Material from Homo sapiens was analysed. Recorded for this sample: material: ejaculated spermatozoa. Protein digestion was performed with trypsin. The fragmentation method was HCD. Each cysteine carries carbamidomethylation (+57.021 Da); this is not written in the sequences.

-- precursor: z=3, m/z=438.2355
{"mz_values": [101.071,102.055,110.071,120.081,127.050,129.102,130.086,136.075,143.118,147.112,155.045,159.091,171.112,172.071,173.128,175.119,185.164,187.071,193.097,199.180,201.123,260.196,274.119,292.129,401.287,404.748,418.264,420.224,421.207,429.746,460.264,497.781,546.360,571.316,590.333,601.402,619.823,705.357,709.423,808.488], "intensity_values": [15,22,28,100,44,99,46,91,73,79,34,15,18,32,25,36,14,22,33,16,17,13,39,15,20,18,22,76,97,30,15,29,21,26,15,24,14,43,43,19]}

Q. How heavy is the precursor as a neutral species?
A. It is 1311.685 Da, since (m/z − 1.00728) × 3 gives that value.

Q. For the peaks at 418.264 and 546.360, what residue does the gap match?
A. Taking the difference yields 128.096, in agreement with lysine (K), residue mass 128.095.

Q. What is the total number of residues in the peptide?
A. The peptide has 12 residues.

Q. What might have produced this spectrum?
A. GNFGEVYKGTLK (firm, 99%)

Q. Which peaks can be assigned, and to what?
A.
  102.055 Imm-E
  120.081 Imm-F
  129.102 y1-H2O
  130.086 y1-NH3
  136.075 Imm-Y
  147.112 y1
  155.045 b2-NH3
  172.071 b2
  187.071 int(GE)
  201.123 y4-NH3²⁺
  260.196 y2
  404.748 y7²⁺
  418.264 y4
  460.264 y8-H2O²⁺
  497.781 y9²⁺
  546.360 y5
  571.316 y10²⁺
  619.823 y11-NH3²⁺
  709.423 y6
  808.488 y7

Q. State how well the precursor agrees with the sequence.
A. +1.8 ppm, based on a calculated m/z of 438.2347.

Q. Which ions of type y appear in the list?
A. y1, y2, y4, y5, y6, y7, y9 and y10.

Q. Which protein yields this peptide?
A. Tyrosine-protein kinase Fer (FER, P16591), residues 572 to 583.

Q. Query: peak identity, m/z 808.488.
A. m/z 808.488 is assigned as y7, that is, the last 7 residues (VYKGTLK), charge 1+.